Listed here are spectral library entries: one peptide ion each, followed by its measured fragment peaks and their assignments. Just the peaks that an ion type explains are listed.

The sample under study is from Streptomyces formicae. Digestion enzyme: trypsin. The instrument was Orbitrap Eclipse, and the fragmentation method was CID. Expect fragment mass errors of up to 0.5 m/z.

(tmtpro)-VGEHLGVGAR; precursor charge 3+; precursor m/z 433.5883
- 303.18/8% y(3)
- 355.16/13% y(7)^2+
- 364.21/100% b(4)^2+
- 402.17/8% y(4)
- 403.26/2% y(4) iso1
- 420.70/37% b(5)^2+
- 427.59/12% precursor-18^3+
- 449.24/11% b(6)^2+
- 459.23/73% y(5)
- 460.14/12% y(5) iso1
- 498.79/6% b(7)^2+
- 527.35/4% b(8)^2+
- 572.34/46% y(6)
- 573.37/6% y(6) iso1
- 590.33/30% b(3)
- 591.25/5% b(3) iso1
- 727.35/6% b(4)
Confidence in the match: 0.99

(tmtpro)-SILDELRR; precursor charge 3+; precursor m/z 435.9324
- 175.08/14% y(1)
- 222.58/34% y(3)^2+
- 278.13/13% y(4)-18^2+
- 287.17/100% y(4)^2+
- 344.63/8% y(5)^2+
- 427.27/16% y(3)-17
- 430.03/17% precursor-18^3+
- 505.33/25% b(2)
- 506.33/5% b(2) iso1
- 556.35/6% y(4)-17
- 566.31/36% b(7)^2+
- 573.21/29% y(4)
- 618.44/7% b(3)
- 671.36/10% y(5)-17
- 733.43/46% b(4)
- 734.41/10% b(4) iso1
- 862.48/12% b(5)
Confidence in the match: 0.99

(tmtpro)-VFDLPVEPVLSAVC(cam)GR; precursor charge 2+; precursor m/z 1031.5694
- 376.24/5% a(1)
- 404.28/18% b(1)
- 551.38/8% b(2)
- 649.33/5% y(6)
- 666.41/90% b(3)
- 667.41/10% b(3) iso1
- 751.59/6% a(4)
- 762.42/5% y(7)
- 779.45/54% b(4)
- 780.43/9% b(4) iso1
- 958.52/40% y(9)
- 959.52/12% y(9) iso1
- 975.56/9% b(6)
- 1087.55/12% y(10)
- 1104.57/28% b(7)
- 1105.60/6% b(7) iso1
- 1186.59/4% y(11)
- 1283.67/100% y(12)
- 1284.65/37% y(12) iso1
- 1300.68/4% b(9)
- 1396.72/89% y(13)
- 1397.73/37% y(13) iso1
- 1413.86/5% b(10)
- 1511.76/15% y(14)
- 1512.74/6% y(14) iso1
- 1658.79/37% y(15)
- 1659.82/18% y(15) iso1
Confidence in the match: 0.99

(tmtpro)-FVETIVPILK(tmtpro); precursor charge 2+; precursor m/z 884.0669
- 424.29/6% a(1)
- 451.29/20% y(1)
- 452.28/11% b(1)
- 551.39/13% b(2)
- 564.45/14% y(2)
- 680.43/21% b(3)
- 763.43/10% b(4)-18
- 774.58/94% y(4)
- 781.46/13% b(4)
- 873.77/11% y(5)
- 875.03/17% precursor-18^2+
- 894.47/25% b(5)
- 986.70/11% y(6)
- 993.61/100% b(6)
- 994.56/9% b(6) iso1
- 1087.73/13% y(7)
- 1203.72/8% b(8)
- 1216.81/17% y(8)
- 1315.81/15% y(9)
- 1316.76/17% b(9)
Confidence in the match: 0.99